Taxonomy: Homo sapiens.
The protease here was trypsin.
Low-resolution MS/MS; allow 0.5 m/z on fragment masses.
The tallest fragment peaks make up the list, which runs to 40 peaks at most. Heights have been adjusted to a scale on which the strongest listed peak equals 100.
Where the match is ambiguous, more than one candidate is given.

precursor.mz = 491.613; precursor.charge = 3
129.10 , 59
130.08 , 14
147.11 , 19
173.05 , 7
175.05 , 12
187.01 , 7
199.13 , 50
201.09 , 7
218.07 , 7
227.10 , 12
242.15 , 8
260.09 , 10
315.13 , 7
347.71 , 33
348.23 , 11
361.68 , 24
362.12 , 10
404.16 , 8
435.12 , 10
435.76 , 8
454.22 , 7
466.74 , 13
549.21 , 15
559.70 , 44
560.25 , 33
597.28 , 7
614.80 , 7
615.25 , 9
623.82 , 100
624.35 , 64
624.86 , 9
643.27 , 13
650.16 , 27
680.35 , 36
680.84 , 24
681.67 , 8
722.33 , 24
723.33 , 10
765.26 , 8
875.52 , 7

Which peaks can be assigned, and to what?
y11²⁺ (623.82), a2 (199.13), y10²⁺ (559.70), y12²⁺ (680.35), y5 or b12²⁺ (650.16), y4 (549.21), y8²⁺ (466.74), y1 (175.05), b2 (227.10), b7²⁺ (348.23), y6³⁺ (260.09), y11-H2O²⁺ (614.80), y7 (875.52)

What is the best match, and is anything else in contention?
1. LLKGEGPKTSWTR, 0.99

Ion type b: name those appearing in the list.
b2 and b7.

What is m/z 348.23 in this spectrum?
The m/z 348.23 peak is b7²⁺, meaning the first 7 residues (LLKGEGP), charge 2+.

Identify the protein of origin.
Cellular retinoic acid-binding protein 2 (CRABP2, P29373), residues 100 to 112.